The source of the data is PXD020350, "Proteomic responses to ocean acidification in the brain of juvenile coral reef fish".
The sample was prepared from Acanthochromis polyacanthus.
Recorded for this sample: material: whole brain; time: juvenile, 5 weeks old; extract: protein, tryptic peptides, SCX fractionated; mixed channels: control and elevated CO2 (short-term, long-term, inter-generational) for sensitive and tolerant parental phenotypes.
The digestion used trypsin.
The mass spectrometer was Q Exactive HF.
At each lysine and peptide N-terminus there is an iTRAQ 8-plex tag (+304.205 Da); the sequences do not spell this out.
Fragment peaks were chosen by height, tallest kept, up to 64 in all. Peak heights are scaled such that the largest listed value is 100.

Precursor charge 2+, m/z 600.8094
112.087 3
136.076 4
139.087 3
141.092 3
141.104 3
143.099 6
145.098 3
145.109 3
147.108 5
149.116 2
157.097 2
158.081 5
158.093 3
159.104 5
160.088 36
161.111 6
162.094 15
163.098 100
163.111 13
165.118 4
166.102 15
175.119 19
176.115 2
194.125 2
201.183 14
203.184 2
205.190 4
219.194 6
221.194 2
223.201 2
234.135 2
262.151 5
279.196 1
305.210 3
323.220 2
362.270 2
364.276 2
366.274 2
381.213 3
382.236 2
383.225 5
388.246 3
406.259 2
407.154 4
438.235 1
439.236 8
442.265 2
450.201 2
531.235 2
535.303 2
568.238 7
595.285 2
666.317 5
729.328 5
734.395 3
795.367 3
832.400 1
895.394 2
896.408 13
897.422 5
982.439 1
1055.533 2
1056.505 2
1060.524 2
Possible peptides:
#1 TEAGAYER - strong, 90%
Calculated monoisotopic mass: 1199.6089 Da
Matched intensity: 13%
Backbone bonds with an ion: 5 of 7
Source protein: Dmx-like 2 (A0A3Q1G2Q7)
Position in protein: 2057-2064
Organism: Acanthochromis polyacanthus
Measured neutral mass: 1199.604 Da
Order not shown by the fragments: G4-A5, Y6-E7
Fragment ions: 175.12 y1+ | 595.29 y5+ | 666.32 y6+ | 795.37 y7+ | 406.26 b1+ | 535.30 b2+ | 734.40 b5+ | 158.09 y1-NH3+ | 450.20 y3-NH3+ | 112.09 imm. R-NH3 | 136.08 imm. Y | 305.21 tag ion